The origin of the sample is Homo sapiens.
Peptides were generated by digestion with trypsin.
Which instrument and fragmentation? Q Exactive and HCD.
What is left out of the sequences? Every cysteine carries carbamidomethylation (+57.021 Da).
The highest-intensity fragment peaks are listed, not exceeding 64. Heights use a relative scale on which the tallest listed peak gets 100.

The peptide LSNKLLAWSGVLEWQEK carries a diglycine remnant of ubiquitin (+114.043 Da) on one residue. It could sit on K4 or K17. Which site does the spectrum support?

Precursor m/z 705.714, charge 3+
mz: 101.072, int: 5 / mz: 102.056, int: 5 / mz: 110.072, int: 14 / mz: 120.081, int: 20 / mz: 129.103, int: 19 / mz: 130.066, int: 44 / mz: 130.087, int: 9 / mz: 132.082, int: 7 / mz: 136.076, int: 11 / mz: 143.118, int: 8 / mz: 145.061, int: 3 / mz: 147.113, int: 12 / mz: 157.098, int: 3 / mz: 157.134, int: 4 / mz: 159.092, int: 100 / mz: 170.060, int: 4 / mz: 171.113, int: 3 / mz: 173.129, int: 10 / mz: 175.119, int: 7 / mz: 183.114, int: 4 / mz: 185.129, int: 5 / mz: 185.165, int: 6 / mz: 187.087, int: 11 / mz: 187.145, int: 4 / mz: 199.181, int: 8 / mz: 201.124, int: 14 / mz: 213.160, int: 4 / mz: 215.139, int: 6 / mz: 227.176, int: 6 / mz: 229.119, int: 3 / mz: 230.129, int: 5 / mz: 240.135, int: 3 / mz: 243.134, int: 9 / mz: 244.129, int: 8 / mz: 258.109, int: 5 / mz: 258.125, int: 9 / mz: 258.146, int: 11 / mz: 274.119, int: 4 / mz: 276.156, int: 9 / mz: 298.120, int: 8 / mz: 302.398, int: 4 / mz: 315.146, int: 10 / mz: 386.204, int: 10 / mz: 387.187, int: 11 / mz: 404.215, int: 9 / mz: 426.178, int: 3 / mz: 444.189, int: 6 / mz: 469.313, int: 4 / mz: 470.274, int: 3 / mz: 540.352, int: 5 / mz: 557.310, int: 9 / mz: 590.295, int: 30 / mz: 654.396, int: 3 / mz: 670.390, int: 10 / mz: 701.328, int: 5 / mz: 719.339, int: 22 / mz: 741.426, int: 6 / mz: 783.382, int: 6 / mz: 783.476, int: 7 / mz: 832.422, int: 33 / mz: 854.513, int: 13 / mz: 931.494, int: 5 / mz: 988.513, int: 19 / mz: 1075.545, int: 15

The fragment evidence, y4 at 590.295, y5 at 719.339 and y6 at 832.422, agrees with K4 but not with K17. Position of the modification: K4. Written out: LSNK(gg)LLAWSGVLEWQEK.

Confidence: confident, 99%
Matched peaks: 159.09 (imm W) | 832.42 (y6) | 590.30 (y4) | 719.34 (y5) | 988.51 (y8) | 129.10 (y1-H2O) | 1075.55 (y9) | 201.12 (b2) | 854.51 (b7) | 147.11 (y1) | 387.19 (y3-NH3) | 258.15 (y2-H2O) | 386.20 (y3-H2O) | 173.13 (a2) | 315.15 (int. WQ) | 670.39 (b5) | 404.22 (y3) | 130.09 (y1-NH3) | 276.16 (y2) | 557.31 (b4) | 258.13 (int. AW) | 243.13 (int. LE) | 199.18 (int. LL-CO) | 244.13 (int. SGV) | 783.48 (b6) | 227.18 (int. LL) | 444.19 (int. EWQ) | 215.14 (int. LE-CO) | 185.17 (int. VL-CO) | 230.13 (int. AW-CO) | 185.13 (int. LA) | 701.33 (y5-H2O) | 101.07 (imm Q) | 102.06 (imm E) | 540.35 (int. K(gg)LLA) | 258.11 (int. QE) | 931.49 (y7) | 274.12 (int. WS) | 157.13 (int. LA-CO) | 213.16 (int. VL) | 469.31 (int. K(gg)LL) | 183.11 (b2-H2O) | 470.27 (int. NK(gg)L) | 145.06 (int. SG) | 426.18 (int. EWQ-H2O) | 157.10 (int. GV)